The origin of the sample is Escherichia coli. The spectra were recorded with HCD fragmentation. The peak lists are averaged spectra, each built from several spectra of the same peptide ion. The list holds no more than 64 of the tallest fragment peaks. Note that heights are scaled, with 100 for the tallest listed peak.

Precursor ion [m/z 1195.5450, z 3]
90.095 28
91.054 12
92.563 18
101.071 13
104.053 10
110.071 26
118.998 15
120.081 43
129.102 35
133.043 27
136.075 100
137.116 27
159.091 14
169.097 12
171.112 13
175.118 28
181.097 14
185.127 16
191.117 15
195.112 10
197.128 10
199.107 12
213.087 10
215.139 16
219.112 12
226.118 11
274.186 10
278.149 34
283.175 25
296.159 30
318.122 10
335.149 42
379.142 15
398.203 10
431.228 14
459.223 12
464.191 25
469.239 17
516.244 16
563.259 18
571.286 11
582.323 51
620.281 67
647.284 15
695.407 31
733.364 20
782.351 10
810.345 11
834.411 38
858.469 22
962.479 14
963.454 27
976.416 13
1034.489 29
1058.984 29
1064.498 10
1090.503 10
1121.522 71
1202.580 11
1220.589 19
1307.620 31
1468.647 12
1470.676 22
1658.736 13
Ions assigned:
- y1, 175.12
- y2, 335.15
- y3, 464.19
- y4, 563.26
- y5, 620.28
- y6, 733.36
- y7, 834.41
- y8, 963.45
- y9, 1034.49
- y10, 1121.52
- y11, 1220.59
- y12, 1307.62
- y13, 1470.68
- y15, 1658.74
- y19(2+), 1058.98
- b2, 219.11
- b3, 379.14
- b9, 976.42
- b11, 1202.58
- b13, 1468.65
- y2-17, 318.12
- a2, 191.12
- internal-IG, 171.11
- internal-PT-18, 181.10
- internal-AI, 185.13
- internal-PP, 195.11
- internal-TI-18, 197.13
- internal-PT, 199.11
- internal-TI, 215.14
- internal-PPT-18, 278.15
- internal-PGK, 283.18
- internal-PPT, 296.16
- internal-PGKD, 398.20
- internal-PPTY, 459.22
- internal-PGKDA, 469.24
- internal-PPTYG, 516.24
- internal-PGKDAI, 582.32
- internal-PPTYGM, 647.28
- imm. M, 104.05
- imm. F, 120.08
- imm. C(cam), 133.04
- imm. Y, 136.08
Leading candidate: AFC(+57.02)EPGKDAILYCPPTYGMYSVSAETIGVEC(+57.02)R 99%
Modified residues: carbamidomethylation on C3 and carbamidomethylation on C31 | Chemical formula: C157H238N38O50S4 | Matched intensity: 74% | From protein: Histidinol-phosphate aminotransferase (hisC, P06986) | Position in protein: 94-125 | Taxon: Escherichia coli | Order not shown by the fragments: A1-F2, E4-A9, Y12-C13, P14-Y17, G18-M19